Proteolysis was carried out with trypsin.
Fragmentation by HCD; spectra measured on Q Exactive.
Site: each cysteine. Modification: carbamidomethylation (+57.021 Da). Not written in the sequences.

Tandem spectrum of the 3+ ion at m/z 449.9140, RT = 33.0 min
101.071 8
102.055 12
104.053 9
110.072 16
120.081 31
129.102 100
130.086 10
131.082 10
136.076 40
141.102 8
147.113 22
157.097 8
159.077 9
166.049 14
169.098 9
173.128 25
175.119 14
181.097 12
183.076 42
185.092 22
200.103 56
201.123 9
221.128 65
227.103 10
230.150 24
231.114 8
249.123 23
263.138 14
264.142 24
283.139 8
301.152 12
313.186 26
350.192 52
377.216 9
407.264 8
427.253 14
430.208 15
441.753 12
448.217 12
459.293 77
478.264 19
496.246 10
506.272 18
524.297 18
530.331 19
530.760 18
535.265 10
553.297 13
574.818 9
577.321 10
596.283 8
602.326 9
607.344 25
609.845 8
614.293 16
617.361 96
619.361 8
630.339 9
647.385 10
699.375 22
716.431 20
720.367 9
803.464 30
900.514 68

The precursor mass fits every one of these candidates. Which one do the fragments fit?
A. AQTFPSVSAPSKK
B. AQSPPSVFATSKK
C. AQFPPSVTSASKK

Option A. Matched ions (b and y): 13 for A, 3 for B and 3 for C.

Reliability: secure
Ion assignments: 129.102 (y1-H2O) | 617.361 (y6) | 459.293 (y4) | 900.514 (y9) | 221.128 (int TF-CO) | 200.103 (b2) | 183.076 (b2-NH3) | 120.081 (Imm-F) | 803.464 (y8) | 313.186 (int PSK) | 230.150 (y4 2+) | 249.123 (int TF) | 147.113 (y1) | 185.092 (int PS) | 716.431 (y7) | 530.331 (y5) | 524.297 (y10 2+) | 614.293 (b6-H2O) | 430.208 (b4-H2O) | 301.152 (b3) | 448.217 (b4) | 441.753 (y9-H2O 2+) | 130.086 (y1-NH3) | 131.082 (int SA-CO) | 169.098 (int AP) | 159.077 (int SA) | 630.339 (y12-NH3 2+) | 574.818 (y11 2+) | 157.097 (int PS-CO) | 141.102 (int AP-CO) | 231.114 (int TF-H2O) | 283.139 (b3-H2O) | 101.071 (Imm-Q)